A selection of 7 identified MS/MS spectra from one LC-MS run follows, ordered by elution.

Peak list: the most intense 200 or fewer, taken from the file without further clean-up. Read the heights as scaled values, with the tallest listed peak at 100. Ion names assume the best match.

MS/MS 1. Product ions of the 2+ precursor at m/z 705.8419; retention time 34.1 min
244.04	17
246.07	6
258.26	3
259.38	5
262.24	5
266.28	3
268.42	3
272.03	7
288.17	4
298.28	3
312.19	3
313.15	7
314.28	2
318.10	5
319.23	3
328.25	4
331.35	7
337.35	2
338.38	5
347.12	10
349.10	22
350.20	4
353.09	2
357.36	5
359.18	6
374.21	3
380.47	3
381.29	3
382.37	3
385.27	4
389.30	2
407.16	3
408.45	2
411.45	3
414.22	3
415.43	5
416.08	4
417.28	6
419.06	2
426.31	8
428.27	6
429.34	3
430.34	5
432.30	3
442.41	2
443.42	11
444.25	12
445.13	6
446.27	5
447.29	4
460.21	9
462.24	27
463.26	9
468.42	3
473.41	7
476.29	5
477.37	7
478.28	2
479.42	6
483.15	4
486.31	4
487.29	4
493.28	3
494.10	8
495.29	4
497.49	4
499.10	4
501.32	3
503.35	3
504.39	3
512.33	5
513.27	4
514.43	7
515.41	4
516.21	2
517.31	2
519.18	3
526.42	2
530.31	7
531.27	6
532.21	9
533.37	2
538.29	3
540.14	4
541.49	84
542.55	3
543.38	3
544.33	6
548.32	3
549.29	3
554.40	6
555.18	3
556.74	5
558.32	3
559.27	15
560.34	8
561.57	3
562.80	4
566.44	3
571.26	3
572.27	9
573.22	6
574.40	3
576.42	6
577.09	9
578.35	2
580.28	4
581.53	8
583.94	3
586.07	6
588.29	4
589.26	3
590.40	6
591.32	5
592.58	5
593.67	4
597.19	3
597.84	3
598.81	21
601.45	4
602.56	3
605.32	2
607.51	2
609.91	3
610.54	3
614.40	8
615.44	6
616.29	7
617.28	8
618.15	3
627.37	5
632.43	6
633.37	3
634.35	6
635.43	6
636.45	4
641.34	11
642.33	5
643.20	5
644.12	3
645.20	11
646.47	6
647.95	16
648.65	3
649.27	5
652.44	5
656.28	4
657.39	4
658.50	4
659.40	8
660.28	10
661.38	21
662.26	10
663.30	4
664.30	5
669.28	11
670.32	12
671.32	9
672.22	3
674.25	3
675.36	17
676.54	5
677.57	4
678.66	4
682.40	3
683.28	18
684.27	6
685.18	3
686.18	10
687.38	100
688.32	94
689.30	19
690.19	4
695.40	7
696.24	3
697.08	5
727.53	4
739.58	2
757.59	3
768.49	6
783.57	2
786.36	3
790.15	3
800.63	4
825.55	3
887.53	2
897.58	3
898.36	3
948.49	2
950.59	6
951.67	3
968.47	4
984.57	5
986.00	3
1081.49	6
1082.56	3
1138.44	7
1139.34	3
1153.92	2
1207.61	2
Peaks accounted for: y5 at 443.42, y6 +T at 544.33, y10^2 at 444.25, y12^2 +PP at 541.49, y13^2 +A at 577.09, y14^2 +E at 641.34, b10 at 968.47, b13 +PAA at 1207.61
Leading candidate: EEAPPSGAQTPAAGK
Confidence in the match: 90%
Molecular formula: C59H95N17O23; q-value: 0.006; Organism: Myxococcus xanthus; Residues the ladder does not order: S6-Q9, P11-A13, G14-K15

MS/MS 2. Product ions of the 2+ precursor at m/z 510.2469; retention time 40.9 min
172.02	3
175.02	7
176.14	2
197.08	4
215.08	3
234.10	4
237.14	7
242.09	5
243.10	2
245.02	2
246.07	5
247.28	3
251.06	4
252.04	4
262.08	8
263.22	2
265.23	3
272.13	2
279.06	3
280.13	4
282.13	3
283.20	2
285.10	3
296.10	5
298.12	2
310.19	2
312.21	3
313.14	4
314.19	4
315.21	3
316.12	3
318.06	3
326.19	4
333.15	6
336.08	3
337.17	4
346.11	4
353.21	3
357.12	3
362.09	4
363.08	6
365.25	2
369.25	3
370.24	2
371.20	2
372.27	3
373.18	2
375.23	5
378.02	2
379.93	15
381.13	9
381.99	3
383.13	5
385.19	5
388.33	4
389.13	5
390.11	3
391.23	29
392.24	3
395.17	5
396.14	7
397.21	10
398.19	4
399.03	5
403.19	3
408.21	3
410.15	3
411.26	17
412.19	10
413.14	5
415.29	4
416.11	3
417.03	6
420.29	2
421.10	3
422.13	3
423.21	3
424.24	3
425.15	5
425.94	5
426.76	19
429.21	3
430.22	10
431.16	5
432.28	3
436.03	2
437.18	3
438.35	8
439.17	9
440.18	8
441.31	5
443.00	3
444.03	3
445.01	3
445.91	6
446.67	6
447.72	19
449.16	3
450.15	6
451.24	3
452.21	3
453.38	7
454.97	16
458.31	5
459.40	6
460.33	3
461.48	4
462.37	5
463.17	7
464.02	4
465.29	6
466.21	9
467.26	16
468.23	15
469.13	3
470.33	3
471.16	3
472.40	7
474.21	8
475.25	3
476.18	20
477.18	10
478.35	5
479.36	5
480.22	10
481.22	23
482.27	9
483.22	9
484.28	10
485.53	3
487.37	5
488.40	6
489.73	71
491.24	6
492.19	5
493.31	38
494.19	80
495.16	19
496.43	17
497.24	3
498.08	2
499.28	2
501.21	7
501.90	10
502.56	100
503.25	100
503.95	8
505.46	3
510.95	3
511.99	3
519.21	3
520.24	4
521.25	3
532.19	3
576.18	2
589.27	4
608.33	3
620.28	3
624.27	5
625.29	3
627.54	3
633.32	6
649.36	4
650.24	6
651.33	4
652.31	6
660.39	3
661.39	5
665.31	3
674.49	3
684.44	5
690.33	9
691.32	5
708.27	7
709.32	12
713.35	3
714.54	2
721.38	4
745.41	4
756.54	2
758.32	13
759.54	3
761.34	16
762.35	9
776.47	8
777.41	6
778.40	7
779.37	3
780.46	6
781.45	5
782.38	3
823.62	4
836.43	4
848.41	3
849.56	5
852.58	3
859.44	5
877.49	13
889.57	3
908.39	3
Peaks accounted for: y3 +SAR at 333.15, b4 at 313.14, y4-18 at 430.22, y7-17 at 690.33, y8-17 at 761.34, b6-18 at 483.22, y7-17 iso1 at 691.32, y8-17 iso1 at 762.35
Leading candidate: LGAAGMADSAR
Confidence in the match: 90%
Molecular formula: C40H70N14O15S; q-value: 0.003; Organism: Myxococcus xanthus; Residues the ladder does not order: L1-A4, G5-D8, S9-R11

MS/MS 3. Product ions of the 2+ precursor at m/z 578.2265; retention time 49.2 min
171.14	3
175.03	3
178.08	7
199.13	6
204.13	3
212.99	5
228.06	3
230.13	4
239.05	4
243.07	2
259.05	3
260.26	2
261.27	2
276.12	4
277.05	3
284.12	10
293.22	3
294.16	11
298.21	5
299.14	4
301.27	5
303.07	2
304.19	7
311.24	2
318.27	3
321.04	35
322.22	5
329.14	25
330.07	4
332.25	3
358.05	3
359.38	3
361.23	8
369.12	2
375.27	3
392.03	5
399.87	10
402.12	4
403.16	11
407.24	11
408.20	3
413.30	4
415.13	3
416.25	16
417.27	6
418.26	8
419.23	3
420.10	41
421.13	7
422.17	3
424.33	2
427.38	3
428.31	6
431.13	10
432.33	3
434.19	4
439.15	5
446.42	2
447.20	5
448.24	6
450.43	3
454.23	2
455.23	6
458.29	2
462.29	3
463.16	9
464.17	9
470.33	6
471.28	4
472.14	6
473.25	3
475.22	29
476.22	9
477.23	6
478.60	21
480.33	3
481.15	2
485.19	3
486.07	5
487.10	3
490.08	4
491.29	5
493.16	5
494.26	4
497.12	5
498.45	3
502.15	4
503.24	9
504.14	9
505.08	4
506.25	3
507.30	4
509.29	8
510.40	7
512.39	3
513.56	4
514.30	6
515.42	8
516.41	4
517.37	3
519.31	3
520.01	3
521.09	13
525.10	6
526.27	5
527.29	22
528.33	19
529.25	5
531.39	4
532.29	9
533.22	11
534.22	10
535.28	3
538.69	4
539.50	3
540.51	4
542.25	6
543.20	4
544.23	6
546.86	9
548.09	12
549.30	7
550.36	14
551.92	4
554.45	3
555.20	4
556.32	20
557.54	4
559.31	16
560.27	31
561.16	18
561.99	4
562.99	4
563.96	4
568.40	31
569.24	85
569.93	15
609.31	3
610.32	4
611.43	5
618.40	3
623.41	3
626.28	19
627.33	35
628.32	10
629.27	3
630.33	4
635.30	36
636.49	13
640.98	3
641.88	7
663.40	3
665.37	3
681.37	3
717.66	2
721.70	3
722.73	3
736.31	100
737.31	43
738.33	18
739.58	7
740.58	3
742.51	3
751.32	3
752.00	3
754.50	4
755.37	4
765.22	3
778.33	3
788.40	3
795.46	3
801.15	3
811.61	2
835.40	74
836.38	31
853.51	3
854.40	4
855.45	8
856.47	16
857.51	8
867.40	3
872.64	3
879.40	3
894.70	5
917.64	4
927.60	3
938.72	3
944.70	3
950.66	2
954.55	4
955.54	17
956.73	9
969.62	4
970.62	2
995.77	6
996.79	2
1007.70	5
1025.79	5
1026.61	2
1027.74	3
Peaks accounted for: y2 +WR at 361.23, y3 +G at 418.26, y4 +G at 475.22, y5 +C[Carbamidomethyl] at 635.30, y6 +T at 736.31, y7 +V at 835.40, b2 +C[Carbamidomethyl]C[Carbamidomethyl] at 321.04, b3 +V at 420.10, b4 +T at 521.09, b2-18 at 303.07, b3-18 at 402.12, b4-18 at 503.24, prec-18^2 at 569.24, b3 iso1 at 421.13, y4 iso1 at 476.22, y5 iso1 at 636.49, y6 iso1 at 737.31, y7 iso1 at 836.38
Leading candidate: C[Carbamidomethyl]C[Carbamidomethyl]VTC[Carbamidomethyl]GGWR
Confidence in the match: 99%
Molecular formula: C45H70N16O14S3; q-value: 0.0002; Organism: Myxococcus xanthus; Residues the ladder does not order: W8-R9

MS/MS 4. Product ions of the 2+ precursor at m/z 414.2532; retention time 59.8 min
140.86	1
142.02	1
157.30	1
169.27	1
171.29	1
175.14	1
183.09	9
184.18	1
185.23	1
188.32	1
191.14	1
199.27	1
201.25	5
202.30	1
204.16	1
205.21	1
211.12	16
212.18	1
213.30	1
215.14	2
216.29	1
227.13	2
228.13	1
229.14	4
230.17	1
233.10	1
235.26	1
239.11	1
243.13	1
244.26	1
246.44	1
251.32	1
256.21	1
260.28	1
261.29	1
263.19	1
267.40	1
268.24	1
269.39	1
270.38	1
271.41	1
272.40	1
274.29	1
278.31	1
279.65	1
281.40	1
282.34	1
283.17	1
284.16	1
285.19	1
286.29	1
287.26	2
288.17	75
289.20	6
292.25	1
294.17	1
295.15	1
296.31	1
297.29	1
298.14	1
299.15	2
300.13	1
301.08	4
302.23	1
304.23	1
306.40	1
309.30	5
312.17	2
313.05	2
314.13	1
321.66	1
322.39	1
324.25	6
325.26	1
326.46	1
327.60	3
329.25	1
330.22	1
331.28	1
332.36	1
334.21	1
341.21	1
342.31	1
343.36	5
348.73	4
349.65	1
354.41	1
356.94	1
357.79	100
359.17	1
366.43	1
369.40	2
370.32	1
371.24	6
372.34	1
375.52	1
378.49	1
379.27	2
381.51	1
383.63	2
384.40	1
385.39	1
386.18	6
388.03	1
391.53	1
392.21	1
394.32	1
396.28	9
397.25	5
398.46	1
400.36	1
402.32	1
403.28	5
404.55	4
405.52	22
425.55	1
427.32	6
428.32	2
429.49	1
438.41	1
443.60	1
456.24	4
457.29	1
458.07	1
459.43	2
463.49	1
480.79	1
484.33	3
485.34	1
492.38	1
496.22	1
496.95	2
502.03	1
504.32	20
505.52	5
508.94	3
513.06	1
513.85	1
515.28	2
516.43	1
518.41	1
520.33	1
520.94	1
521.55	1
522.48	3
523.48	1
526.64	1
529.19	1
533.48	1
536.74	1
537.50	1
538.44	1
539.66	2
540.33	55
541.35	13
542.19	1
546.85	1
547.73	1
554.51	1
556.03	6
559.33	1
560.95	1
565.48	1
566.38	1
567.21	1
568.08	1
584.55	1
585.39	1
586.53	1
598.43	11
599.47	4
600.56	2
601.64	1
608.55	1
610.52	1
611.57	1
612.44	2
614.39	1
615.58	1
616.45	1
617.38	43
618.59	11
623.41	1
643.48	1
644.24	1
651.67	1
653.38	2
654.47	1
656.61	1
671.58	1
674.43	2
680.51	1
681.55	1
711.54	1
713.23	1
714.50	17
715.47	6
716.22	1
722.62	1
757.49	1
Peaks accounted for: y2 +LR at 288.17, y3 +D at 403.28, y4 +T at 504.32, y5 +L at 617.38, y5^2 at 309.30, y6 +P at 714.50, y6^2 at 357.79, b2 +LP at 211.12, b3 +L at 324.25, b5 +TD at 540.33, y3-17 at 386.18, a2 at 183.09, prec-18^2 at 405.52, b5 iso1 at 541.35, y6 iso1 at 715.47
Leading candidate: LPLTDLR
Confidence in the match: 99%
Molecular formula: C37H66N10O11; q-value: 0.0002; Organism: Myxococcus xanthus; Residues the ladder does not order: L6-R7

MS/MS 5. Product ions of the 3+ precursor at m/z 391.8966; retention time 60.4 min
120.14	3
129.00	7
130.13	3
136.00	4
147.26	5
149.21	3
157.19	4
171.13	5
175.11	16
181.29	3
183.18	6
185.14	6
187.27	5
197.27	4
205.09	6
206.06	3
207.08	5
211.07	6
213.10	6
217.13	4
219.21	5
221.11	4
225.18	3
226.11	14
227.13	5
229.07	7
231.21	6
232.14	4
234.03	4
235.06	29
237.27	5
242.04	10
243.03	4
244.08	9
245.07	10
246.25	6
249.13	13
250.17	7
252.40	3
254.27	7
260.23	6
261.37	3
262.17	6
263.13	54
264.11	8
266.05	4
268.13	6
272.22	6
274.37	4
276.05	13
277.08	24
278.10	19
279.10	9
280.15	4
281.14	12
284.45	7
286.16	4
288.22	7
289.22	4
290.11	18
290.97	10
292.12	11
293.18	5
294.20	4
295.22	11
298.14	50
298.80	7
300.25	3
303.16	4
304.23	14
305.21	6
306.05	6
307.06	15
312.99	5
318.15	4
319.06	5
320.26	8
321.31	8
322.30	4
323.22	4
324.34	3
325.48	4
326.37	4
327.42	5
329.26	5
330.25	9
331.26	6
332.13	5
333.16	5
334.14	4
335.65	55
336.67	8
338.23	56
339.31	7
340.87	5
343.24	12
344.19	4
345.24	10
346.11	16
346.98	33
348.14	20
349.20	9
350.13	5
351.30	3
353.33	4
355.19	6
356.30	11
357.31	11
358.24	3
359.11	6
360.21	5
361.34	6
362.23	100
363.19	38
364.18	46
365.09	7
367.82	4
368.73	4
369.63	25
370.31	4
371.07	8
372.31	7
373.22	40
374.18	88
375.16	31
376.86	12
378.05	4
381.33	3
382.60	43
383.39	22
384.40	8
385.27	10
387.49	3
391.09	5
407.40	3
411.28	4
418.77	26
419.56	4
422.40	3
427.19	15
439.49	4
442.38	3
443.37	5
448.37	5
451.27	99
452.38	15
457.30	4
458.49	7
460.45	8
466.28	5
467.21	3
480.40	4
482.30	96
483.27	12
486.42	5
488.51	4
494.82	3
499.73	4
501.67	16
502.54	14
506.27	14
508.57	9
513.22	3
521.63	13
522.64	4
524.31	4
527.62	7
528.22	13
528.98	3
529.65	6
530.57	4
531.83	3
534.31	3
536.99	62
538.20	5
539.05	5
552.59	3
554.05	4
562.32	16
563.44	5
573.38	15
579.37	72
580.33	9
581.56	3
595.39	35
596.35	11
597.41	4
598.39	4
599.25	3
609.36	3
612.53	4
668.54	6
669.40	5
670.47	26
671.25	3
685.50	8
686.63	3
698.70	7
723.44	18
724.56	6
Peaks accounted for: y1 +R at 175.11, y2 +Y at 338.23, y3 +L at 451.27, y4 +Q at 579.37, y5^2 +L at 346.98, b4 at 482.30, b5 +L at 595.39, b5^2 at 298.14, b6 +Q at 723.44, b6^2 at 362.23, b7^2 +L at 418.77, y3 iso1 at 452.38, b4 iso1 at 483.27, y4 iso1 at 580.33, b5 iso1 at 596.35, b6 iso1 at 724.56
Leading candidate: RPEVLQLYR
Confidence in the match: 99%
Molecular formula: C53H88N16O14; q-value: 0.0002; Organism: Myxococcus xanthus; Residues the ladder does not order: R1-V4

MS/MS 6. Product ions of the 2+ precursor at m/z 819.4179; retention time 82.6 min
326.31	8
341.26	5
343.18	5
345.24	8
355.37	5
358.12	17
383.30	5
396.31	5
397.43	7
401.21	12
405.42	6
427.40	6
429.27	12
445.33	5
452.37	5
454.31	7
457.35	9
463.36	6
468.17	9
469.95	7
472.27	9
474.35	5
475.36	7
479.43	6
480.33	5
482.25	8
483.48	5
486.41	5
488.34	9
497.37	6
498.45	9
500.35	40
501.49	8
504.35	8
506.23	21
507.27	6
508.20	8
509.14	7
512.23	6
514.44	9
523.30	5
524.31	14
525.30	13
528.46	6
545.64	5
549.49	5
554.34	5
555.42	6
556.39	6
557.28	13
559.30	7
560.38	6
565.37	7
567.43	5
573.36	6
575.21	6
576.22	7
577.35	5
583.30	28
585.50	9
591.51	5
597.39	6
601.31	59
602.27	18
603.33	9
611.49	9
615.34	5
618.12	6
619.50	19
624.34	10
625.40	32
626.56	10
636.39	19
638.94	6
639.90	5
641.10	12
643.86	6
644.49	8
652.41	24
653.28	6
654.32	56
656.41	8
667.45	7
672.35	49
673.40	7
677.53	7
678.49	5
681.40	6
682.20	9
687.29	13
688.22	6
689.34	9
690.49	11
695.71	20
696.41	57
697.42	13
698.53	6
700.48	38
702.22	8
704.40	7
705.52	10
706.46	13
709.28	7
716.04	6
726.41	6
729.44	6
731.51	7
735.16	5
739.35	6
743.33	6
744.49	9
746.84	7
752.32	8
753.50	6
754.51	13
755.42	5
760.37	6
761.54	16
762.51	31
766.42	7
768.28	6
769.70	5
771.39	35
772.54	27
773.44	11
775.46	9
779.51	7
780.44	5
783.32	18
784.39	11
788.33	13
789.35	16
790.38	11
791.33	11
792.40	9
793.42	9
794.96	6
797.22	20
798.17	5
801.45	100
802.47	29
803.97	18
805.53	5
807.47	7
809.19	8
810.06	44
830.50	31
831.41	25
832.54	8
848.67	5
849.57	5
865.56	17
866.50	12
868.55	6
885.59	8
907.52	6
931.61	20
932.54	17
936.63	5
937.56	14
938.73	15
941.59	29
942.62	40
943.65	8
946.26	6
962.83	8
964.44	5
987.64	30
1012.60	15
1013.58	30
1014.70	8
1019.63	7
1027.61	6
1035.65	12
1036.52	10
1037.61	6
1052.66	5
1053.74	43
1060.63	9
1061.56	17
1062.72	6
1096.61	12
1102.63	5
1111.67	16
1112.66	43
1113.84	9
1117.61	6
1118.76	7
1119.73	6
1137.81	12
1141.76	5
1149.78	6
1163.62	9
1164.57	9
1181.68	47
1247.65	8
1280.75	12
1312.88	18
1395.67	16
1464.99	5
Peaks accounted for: y4 at 524.31, y5 +T at 625.40, y6 +A at 696.41, y8 +EI at 938.73, y9 +D at 1053.74, y10 +Q at 1181.68, y11 +V at 1280.75, y11^2 at 641.10, y12 +D at 1395.67, b3 +LED at 358.12, b4 +V at 457.35, b5 +Q at 585.50, b6 +D at 700.48, b8 +EI at 942.62, b9 +A at 1013.58, y9-18 at 1035.65, b5-18 at 567.43, b10-18 at 1096.61, a4 at 429.27, a6 at 672.35, prec-18^2 at 810.06, y5 iso1 at 626.56, y6 iso1 at 697.42, b8 iso1 at 943.65, b9 iso1 at 1014.70
Leading candidate: LEDVQDEIATTLYK
Confidence in the match: 99%
Molecular formula: C72H116N16O27; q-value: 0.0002; Organism: Myxococcus xanthus; Residues the ladder does not order: L1-E2, E7-I8, T11-K14

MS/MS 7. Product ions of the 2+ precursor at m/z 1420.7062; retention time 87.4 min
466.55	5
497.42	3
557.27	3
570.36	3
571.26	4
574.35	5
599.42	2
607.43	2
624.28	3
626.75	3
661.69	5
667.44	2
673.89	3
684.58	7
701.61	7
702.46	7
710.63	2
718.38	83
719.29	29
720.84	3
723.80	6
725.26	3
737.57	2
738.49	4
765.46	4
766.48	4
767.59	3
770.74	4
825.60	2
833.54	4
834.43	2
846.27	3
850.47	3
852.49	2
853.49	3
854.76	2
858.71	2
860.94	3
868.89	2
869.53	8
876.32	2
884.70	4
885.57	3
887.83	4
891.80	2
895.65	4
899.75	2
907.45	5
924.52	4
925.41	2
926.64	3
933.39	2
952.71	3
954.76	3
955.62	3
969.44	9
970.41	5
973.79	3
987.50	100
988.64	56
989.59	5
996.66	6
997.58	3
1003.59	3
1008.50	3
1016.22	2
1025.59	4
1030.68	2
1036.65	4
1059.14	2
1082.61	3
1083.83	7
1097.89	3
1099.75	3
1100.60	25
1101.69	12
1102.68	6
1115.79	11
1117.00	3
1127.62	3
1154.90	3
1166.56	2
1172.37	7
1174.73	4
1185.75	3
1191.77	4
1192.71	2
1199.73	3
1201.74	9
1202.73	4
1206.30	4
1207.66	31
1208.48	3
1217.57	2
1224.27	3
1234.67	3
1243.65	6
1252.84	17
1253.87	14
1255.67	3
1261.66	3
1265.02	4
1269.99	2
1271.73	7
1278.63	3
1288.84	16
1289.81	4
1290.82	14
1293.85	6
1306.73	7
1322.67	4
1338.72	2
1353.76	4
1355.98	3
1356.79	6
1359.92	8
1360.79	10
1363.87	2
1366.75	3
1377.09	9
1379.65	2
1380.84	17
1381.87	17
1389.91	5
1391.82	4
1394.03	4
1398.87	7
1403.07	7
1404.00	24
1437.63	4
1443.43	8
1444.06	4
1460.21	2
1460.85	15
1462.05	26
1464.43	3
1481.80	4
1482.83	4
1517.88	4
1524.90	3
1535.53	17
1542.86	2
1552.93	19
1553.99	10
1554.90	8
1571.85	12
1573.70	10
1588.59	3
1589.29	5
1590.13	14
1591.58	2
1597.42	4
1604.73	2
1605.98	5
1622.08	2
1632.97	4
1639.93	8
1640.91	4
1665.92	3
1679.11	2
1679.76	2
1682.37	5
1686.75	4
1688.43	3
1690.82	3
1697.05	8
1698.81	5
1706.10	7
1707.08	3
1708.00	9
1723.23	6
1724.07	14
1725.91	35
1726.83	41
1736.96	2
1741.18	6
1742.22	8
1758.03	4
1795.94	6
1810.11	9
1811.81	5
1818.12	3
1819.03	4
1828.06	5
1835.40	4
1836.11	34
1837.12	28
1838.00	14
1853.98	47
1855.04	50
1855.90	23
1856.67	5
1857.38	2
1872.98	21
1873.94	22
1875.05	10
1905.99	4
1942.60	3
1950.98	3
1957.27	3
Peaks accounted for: y5 at 574.35, y7 +GS at 718.38, y8 +D at 833.54, y10 +PG at 987.50, y11 +L at 1100.60, y12 +T at 1201.74, y13 +S at 1288.84, y15 +TA at 1460.85, y17 +HQ at 1725.91, y18 +F at 1872.98, y23^2 at 1207.66, b10 at 1115.79, b11 +H at 1252.84, b12 +Q at 1380.84, b13 +T at 1481.80, b14 +A at 1552.93, b15 +S at 1639.93, b17 +TL at 1853.98, y10-18 at 969.44, y11-18 at 1082.61, y16-17 at 1571.85, b8-17 at 765.46, b11-18 at 1234.67, b17-18 at 1836.11, y7 iso1 at 719.29, y8 iso1 at 834.43, y10 iso1 at 988.64, y11 iso1 at 1101.69, y12 iso1 at 1202.73, b11 iso1 at 1253.87, y13 iso1 at 1289.81, b12 iso1 at 1381.87, b13 iso1 at 1482.83, b14 iso1 at 1553.99, b15 iso1 at 1640.91, y17 iso1 at 1726.83, b17-18 iso1 at 1837.12, b17 iso1 at 1855.04, y18 iso1 at 1873.94
Leading candidate: VLVDANLGWFHQTASTLPGDGSNLGDR
Confidence in the match: 99%
Molecular formula: C124H190N36O41; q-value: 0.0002; Residues the ladder does not order: V1-D4, A5-W9, P18-G19, G21-S22, N23-R27

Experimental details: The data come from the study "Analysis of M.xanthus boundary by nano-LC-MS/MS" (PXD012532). The sample was taken from Myxococcus xanthus DK 1622. Proteomics of Myxococcus xanthus colony boundaries formed between wild-type DK1622 and the incompatible immunity mutant ΔMXAN_0049 on agar plates. Cells from the boundary zone are compared with cells from non-boundary interaction zones (DK1622 against DK1622 and ΔMXAN_0049 against ΔMXAN_0049), with three biological replicates each. Colony cells at interaction zone scraped from CTT agar, sonicated in PBS, reduced/alkylated, filter desalted, trypsin in-solution digest, ZipTip C18; nano-LC C18 (Reprosil) 120 min gradient, LTQ Orbitrap Velos Pro, DDA top10 CID. Conditions of this sample: strain: DK1622; material: colony cells from interaction zone; medium: CTT agar (1.5%); pairing: wild type with wild type (non-boundary); genotype: wild type. Enzymatic digestion was performed using trypsin. Spectra were recorded on LTQ Orbitrap Velos using CID fragmentation. Fragment m/z values are accurate only to about 0.5.